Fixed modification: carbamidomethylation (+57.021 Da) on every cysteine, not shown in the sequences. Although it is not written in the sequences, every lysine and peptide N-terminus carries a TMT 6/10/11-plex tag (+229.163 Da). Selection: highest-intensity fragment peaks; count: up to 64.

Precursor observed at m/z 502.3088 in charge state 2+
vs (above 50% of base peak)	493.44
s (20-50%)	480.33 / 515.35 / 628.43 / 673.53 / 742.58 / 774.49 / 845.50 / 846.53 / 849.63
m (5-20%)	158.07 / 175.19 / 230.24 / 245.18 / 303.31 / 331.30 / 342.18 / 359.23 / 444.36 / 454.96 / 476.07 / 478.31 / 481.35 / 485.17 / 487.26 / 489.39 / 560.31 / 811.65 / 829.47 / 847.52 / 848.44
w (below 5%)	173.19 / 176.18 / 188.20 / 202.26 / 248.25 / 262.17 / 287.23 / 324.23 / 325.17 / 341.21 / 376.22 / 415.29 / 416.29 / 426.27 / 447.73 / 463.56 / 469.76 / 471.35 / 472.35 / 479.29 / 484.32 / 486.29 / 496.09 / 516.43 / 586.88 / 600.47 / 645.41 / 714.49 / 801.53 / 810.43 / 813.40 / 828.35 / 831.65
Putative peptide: TLALNSR
Conf.: 99%
Error: +0.6 ppm
Explained intensity: 55%
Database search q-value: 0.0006
Precursor neutral mass: 1002.603 Da
Annotation: 158.07 is y1-NH3+, 175.19 is y1+, 262.17 is y2+, 303.31 is a1+, 331.30 is b1+, 359.23 is y3-NH3+, 376.22 is y3+, 416.29 is a2+, 426.27 is b2-H2O+, 444.36 is b2+, 471.35 is y4-H2O+, 472.35 is y4-NH3+, 487.26 is a3+, 489.39 is y4+, 493.44 is precursor-H2O++, 515.35 is b3+, 516.43 is b3+ isotope, 560.31 is y5+, 628.43 is b4+, 673.53 is y6+, 742.58 is b5+, 811.65 is b6-H2O+, 829.47 is b6+

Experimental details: Origin (species): Paratrimastix pyriformis. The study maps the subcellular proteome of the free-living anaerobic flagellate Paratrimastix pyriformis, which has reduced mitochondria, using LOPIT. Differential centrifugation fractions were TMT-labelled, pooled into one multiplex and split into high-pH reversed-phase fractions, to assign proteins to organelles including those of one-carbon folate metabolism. Sample conditions: material: cells; tmt channels: differential centrifugation subcellular fractions (LOPIT). The proteins were cleaved with trypsin. How were the spectra acquired? On Orbitrap Fusion, using CID. Expect fragment mass errors of up to 0.5 m/z.